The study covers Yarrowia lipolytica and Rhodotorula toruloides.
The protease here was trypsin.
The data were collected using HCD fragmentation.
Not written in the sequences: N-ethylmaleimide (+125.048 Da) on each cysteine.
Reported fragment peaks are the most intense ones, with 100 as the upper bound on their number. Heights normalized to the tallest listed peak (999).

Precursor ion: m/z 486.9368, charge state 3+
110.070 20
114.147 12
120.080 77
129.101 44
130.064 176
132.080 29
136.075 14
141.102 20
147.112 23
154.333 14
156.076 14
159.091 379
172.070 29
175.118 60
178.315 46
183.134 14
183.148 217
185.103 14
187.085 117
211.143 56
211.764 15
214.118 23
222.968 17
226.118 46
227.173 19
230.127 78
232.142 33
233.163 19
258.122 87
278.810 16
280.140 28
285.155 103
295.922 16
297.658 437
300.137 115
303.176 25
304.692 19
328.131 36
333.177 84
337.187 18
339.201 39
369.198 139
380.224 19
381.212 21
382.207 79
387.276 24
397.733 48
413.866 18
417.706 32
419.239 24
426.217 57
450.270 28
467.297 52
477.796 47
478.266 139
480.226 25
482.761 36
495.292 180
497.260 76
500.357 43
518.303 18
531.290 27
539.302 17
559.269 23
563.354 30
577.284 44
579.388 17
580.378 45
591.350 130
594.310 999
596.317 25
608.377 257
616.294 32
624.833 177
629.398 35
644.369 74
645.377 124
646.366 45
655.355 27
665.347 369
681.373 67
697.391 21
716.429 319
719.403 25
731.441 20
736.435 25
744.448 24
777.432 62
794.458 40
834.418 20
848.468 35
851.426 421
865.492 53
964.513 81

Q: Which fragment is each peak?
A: 175.118 [y1], 232.142 [y2], 369.198 [y3], 185.103 [y3(2+)], 497.260 [y4], 594.310 [y5], 297.658 [y5(2+)], 665.347 [y6], 333.177 [y6(2+)], 851.426 [y7], 426.217 [y7(2+)], 964.513 [y8], 482.761 [y8(2+)], 539.302 [y9(2+)], 596.317 [y10(2+)], 624.833 [y11(2+)], 681.373 [y12(2+)], 211.143 [b2], 382.207 [b4], 495.292 [b5], 608.377 [b6], 794.458 [b7], 865.492 [b8], 480.226 [y4-NH3], 577.284 [y5-NH3], 417.706 [y7-NH3(2+)], 478.266 [b5-NH3], 591.350 [b6-NH3], 777.432 [b7-NH3], 848.468 [b8-NH3], 183.148 [a2], 467.297 [a5], 580.378 [a6], 172.070 [int(GN)], 226.118 [int(PQ)], 230.127 [int(WA-CO)], 258.122 [int(WA)], 285.155 [int(LGN)], 110.070 [immonium H], 159.091 [immonium W]

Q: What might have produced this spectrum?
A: PLGNLLWAPQHGR 0.99

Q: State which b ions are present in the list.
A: b2, b4, b5, b6, b7 and b8.